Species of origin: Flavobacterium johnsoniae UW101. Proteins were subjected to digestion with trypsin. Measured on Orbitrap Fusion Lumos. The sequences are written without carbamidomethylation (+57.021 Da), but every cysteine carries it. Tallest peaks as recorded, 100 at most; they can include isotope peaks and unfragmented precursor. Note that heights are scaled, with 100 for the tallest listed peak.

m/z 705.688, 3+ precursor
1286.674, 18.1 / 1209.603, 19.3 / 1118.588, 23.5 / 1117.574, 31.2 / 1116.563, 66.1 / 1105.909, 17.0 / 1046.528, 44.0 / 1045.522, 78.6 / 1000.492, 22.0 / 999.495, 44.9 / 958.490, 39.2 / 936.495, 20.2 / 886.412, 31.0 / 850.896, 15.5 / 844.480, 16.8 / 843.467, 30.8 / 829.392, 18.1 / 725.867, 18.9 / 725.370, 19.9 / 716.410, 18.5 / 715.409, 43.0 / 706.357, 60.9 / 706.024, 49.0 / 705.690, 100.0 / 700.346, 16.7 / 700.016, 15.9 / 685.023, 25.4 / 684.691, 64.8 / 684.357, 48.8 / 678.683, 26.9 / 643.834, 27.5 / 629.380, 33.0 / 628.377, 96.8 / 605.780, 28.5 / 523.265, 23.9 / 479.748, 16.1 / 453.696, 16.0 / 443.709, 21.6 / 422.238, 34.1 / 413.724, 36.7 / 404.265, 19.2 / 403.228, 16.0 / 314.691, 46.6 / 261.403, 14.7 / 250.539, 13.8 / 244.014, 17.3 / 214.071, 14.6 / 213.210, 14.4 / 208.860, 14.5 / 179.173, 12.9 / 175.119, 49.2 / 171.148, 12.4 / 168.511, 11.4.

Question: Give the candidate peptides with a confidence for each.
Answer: {"KGFVSM[Oxidation]YGLASDQSPKLDR": "99%"}

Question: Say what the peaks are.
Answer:
y1	175.12
y3	403.23
y5	628.38
y5(2+)	314.69
y6	715.41
y7	843.47
y7(2+)	422.24
y8	958.49
y8(2+)	479.75
y9	1045.52
y9(2+)	523.27
y10	1116.56
y12	1286.67
y12(2+)	643.83
y13(2+)	725.37
b7	829.39
b8	886.41
b8(2+)	443.71
b9	999.50
y7-NH3(2+)	413.72
parent-CH4SO(3+)	684.36
parent-NH3(3+)	700.02
parent(3+)	705.69
y5 M+1	629.38
parent-CH4SO(3+) M+1	684.69
parent-CH4SO(3+) M+2	685.02
parent-NH3(3+) M+1	700.35
parent(3+) M+1	706.02
parent(3+) M+2	706.36
y6 M+1	716.41
y13(2+) M+1	725.87
b9 M+1	1000.49
y9 M+1	1046.53
y10 M+1	1117.57

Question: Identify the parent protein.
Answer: Lipid A biosynthesis acyltransferase (Fjoh_4503, A5FBC6), residues 180 to 198.